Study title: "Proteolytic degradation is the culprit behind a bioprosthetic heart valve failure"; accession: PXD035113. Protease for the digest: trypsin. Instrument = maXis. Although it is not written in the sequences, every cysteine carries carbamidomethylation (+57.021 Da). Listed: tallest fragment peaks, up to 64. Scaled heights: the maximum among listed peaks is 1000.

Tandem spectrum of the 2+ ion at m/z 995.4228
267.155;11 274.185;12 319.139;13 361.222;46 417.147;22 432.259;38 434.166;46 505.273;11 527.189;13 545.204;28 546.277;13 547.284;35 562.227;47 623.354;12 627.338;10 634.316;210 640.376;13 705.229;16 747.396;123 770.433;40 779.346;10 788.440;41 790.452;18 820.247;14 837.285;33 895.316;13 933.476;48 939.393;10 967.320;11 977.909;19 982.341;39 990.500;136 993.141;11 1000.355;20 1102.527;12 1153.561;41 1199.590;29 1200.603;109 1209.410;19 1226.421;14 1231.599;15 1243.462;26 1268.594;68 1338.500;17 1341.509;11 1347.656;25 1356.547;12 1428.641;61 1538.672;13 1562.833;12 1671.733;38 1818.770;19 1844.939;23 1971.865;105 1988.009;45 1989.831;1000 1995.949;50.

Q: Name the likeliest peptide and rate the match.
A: NGFDQCDYGWLSDASVR (99%)

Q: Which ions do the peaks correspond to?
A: 274.185 = y2 | 319.139 = b3 | 361.222 = y3 | 417.147 = b4-NH3 | 432.259 = y4 | 434.166 = b4 | 545.204 = b5-NH3 | 547.284 = y5 | 562.227 = b5 | 634.316 = y6 | 705.229 = b6-NH3 | 747.396 = y7 | 820.247 = b7-NH3 | 837.285 = b7 | 933.476 = y8 | 982.341 = b8-H2O | 990.500 = y9 | 1000.355 = b8 | 1153.561 = y10 | 1226.421 = b10-NH3 | 1243.462 = b10 | 1268.594 = y11 | 1338.500 = b11-H2O | 1356.547 = b11 | 1428.641 = y12 | 1538.672 = y13-H2O | 1671.733 = y14 | 1818.770 = y15 | 1989.831 = prec

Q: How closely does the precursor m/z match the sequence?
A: The theoretical m/z is 995.4234, which gives an error of -0.6 ppm.

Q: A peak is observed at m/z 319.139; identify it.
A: The ion b3 gives the peak at m/z 319.139; it corresponds to the first 3 residues (NGF), charge 1+.

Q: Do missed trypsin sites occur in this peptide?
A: None were missed.